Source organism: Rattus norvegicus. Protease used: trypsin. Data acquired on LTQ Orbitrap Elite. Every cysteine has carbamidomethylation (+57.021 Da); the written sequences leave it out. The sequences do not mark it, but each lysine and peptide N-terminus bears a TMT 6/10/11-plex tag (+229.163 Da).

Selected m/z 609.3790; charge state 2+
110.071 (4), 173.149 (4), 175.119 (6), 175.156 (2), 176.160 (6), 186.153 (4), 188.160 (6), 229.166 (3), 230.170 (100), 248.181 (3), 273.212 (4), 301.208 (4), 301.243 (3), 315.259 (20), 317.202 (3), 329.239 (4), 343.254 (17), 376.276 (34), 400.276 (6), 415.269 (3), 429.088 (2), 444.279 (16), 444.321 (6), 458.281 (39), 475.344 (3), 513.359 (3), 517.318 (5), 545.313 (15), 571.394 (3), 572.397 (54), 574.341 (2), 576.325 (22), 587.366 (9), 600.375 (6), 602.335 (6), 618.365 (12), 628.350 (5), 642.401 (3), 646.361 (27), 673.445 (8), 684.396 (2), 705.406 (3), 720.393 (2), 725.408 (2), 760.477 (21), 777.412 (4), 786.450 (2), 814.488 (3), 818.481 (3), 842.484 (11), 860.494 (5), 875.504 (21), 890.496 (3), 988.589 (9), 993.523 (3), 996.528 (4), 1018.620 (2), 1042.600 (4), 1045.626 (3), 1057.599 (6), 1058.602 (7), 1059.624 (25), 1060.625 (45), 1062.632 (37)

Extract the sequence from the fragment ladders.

Precursor: m/z 609.3790; charge: 2+; neutral mass: 1216.743 Da.

Beginning at water plus a proton (19.018), read the y ions from the C-terminus:
y1 376.276: +357.258 = K(+229.16)
y2 475.344: +99.068 = V
y3 572.397: +97.053 = P
y4 673.445: +101.048 = T
y5 760.477: +87.032 = S
y6 875.504: +115.027 = D
Whole peptide (MH+) minus the last y ion: 342.25 = L/I with the terminal +229.16

b ladder, read from the N-terminal end, beginning with a proton (1.007):
b1 343.254: +342.247 = L/I with the terminal +229.16
b2 458.281: +115.027 = D
b3 545.313: +87.032 = S
b4 646.361: +101.048 = T
b6 842.484: +196.123 = perhaps P + V (order unknown)
Final b -> MH+ less water: 357.26 = K(+229.16)

IDSTPVK, calculated mass 1216.743 Da, is the peptide that was matched. The mass differences alone cannot distinguish L from I.

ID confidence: very high, 99%
Peak identities: tag ion 230.170, a1 315.259, b1 343.254, y1 376.276, b2 458.281, y2 475.344, a3 517.318, b3 545.313, y3 572.397, p-H2O++ 600.375, a4 618.365, b4-H2O 628.350, b4 646.361, y4 673.445, b5-H2O 725.408, y5 760.477, a6 814.488, b6 842.484, y6 875.504